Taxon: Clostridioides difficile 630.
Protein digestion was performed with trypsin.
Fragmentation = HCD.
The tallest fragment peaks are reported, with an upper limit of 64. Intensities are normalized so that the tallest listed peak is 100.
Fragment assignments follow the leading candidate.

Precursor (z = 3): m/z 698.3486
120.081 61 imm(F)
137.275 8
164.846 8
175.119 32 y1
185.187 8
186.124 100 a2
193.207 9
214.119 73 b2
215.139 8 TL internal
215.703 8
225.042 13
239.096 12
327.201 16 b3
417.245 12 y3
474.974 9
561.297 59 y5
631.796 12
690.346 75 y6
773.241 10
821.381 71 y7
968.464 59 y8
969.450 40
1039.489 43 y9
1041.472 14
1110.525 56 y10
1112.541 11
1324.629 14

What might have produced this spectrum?
NVIEANQTLAAFMEGSLER (99%)